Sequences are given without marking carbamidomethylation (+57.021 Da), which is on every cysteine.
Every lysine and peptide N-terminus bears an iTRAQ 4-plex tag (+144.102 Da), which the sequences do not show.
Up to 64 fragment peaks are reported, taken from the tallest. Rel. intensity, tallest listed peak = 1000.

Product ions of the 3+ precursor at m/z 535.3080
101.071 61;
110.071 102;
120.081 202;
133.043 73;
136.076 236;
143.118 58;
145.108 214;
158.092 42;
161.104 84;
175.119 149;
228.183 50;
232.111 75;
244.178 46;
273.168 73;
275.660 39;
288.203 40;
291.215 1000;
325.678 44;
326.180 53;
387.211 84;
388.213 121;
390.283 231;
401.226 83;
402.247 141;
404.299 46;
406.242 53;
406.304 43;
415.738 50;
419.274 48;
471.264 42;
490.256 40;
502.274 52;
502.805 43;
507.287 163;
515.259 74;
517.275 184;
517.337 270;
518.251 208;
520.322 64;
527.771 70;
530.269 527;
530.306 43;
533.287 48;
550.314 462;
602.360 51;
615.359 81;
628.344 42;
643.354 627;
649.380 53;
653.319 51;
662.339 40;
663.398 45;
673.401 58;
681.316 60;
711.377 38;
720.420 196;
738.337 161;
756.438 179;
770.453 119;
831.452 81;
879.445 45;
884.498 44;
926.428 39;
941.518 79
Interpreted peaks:
  291.215 y1
  390.283 y2
  550.314 y3
  275.660 y3++
  663.398 y4
  720.420 y5
  273.168 b1
  401.226 b2
  530.269 b3
  643.354 b4
  756.438 b5
  884.498 b6
  941.518 b7
  533.287 y3-NH3
  831.452 y6-NH3
  502.274 a3
  615.359 a4
  101.071 imm(Q)
  133.043 imm(C(cam))
  145.108 intact tag
Assignment: QQELIQGICVK
Certainty: 0.99
Mods: only the fixed ones; Molecular formula: C64[13C]6H122N18[15N]2O20S; Monoisotopic mass: 1602.9007 Da; Intensity explained: 53%; Cleavages seen: 10 of 10; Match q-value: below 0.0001; From protein: Sideroflexin-2 (Sfxn2, Q925N2); Residues: 197-207; Taxon: Mus musculus; Residues the ladder does not order: none

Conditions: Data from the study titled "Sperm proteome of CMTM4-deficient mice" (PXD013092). The sample was taken from Mus musculus. Experimental condition: material: sperm; itraq mix: Cmtm4 knockout and wild type. The proteins had been digested by trypsin. Instrument: Q Exactive.